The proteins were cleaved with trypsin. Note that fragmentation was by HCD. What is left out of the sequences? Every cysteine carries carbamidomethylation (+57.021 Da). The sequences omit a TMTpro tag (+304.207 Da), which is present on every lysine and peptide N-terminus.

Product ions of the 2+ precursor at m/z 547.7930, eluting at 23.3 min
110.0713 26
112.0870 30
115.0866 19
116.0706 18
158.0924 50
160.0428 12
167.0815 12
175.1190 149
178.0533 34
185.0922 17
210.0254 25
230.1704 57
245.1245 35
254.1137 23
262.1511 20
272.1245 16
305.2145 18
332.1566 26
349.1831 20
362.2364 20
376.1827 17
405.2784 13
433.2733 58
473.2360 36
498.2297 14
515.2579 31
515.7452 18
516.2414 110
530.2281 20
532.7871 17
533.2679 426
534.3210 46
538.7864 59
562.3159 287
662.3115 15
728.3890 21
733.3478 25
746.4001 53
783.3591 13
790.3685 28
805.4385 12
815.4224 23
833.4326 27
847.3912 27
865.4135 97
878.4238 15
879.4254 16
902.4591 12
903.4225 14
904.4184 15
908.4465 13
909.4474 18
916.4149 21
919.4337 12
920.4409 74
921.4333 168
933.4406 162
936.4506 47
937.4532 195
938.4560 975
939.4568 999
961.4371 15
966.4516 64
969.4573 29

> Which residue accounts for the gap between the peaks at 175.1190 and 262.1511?
With a residue mass of 87.0320, serine (S) matches the gap of 87.0321.

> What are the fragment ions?
112.0870: immonium R-NH3
158.0924: y1-NH3
175.1190: y1
245.1245: y2-NH3
254.1137: int(PSS-H2O)
262.1511: y2
272.1245: int(PSS)
305.2145: tag ion
332.1566: y3-NH3
349.1831: y3
362.2364: b1
405.2784: a2
433.2733: b2
515.2579: y5-H2O
516.2414: y5-NH3
533.2679: y5
534.3210: a3
538.7864: precursor-H2O^2+
562.3159: b3
662.3115: y6
728.3890: b5-H2O
733.3478: y7
746.4001: b5
805.4385: a6
815.4224: b6-H2O
833.4326: b6
902.4591: b7-H2O

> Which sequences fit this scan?
1. GAEPSSSR | secure, 99%